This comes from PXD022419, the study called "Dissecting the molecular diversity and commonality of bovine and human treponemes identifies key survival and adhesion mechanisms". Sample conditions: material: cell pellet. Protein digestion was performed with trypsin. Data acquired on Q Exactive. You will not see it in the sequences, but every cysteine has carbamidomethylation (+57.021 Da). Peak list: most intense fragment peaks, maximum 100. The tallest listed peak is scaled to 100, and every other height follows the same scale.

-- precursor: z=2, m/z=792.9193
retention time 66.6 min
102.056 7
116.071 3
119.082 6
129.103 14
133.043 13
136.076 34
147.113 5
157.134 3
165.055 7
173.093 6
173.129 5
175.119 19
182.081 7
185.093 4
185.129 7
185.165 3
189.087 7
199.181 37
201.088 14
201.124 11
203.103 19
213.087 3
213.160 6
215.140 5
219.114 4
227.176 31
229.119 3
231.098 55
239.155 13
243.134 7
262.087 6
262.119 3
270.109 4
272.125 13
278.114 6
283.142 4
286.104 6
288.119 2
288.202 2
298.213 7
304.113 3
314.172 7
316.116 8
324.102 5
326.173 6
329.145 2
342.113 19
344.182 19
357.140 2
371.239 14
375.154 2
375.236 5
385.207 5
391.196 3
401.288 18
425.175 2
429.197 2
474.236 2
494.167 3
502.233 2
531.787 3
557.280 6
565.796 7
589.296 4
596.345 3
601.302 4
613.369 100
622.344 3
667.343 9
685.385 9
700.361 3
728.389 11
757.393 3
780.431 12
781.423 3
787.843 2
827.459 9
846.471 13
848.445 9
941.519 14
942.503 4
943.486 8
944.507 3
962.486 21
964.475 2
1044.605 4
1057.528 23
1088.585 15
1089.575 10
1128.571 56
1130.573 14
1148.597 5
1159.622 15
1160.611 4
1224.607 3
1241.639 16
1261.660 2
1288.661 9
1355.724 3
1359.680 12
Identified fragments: {"175.119": "y1+ +R", "288.202": "y2+ +I", "375.236": "y3+ +S", "667.343": "y5+ +YE", "780.431": "y6+ +L", "943.486": "y7+ +Y", "1057.528": "y8+ +N", "1128.571": "y9+ +A", "1241.639": "y10+ +I", "231.098": "b2+ +TE", "344.182": "b3+ +L", "213.087": "b2-H2O+", "326.173": "b3-H2O+", "203.103": "a2+", "298.213": "int. LIA", "391.196": "int. NYL", "102.056": "Imm-E", "136.076": "Imm-Y"}
Best hit: TELIANYLYESIR, probability 99%
Mods: none | Formula: C72H113N17O23 | Theoretical neutral mass: 1583.8195 Da | Error: +2.9 ppm | Explained intensity: 30% | Cleavages seen: 10 of 12 | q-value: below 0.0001 | From protein: PPM-type phosphatase domain-containing protein (HMPREF9195_01703, A0AA87NQ92) | Residues: 381-393